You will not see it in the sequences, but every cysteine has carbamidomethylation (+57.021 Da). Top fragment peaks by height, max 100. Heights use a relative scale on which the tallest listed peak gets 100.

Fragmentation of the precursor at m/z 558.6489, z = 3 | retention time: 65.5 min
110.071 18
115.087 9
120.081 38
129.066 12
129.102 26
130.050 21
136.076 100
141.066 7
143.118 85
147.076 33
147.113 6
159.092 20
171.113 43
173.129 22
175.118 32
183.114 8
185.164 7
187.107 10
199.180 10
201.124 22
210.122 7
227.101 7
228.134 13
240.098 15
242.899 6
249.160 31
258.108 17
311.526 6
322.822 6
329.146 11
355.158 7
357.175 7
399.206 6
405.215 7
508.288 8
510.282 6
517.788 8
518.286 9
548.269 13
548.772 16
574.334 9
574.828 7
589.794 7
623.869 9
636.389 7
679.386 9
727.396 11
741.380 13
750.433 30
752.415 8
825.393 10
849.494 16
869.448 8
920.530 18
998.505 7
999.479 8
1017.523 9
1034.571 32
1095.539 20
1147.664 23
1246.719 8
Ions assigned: Y immonium = 136.08 | a2 = 143.12 | b2 = 171.11 | y1 = 175.12 | internal QV = 228.13 | internal EQ-H2O = 240.10 | internal EQ = 258.11 | internal AEQ = 329.15 | internal EQV = 357.18 | y4 = 508.29 | y9 2+ = 517.79 | y9 2+ 13C = 518.29 | y10 2+ = 574.33 | b11-H2O 2+ = 574.83 | y11 2+ = 623.87 | y5 = 636.39 | y12-NH3 2+ = 679.39 | y6 = 750.43 | y13 2+ = 752.42 | y7 = 849.49 | y8 = 920.53 | y9 = 1034.57 | y10 = 1147.66 | y11 = 1246.72
Sequence: VAEQVLNAVNKGLYR, probability 99%
Modifications: none
Molecular formula: C74H124N22O22
Calculated monoisotopic mass: 1672.9261 Da
Matched intensity: 52%
Cleavages seen: 10 of 14
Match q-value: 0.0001
Protein match: Retinoid-inducible serine carboxypeptidase (SCPEP1, Q9HB40)
Protein positions: 233-247
Organism: Homo sapiens
Neutral mass: 1672.925 Da
Order not shown by the fragments: V1-A2, E3-Q4, G12-Y14

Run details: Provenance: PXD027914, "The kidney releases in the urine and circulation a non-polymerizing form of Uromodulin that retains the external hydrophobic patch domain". The sample analysed here came from Homo sapiens. Conditions of this sample: material: urine; method: Orbitrap Exploris 480, FAIMS 3 compensation voltages, 180 min gradient. enzyme=trypsin. Fragmentation was done with HCD.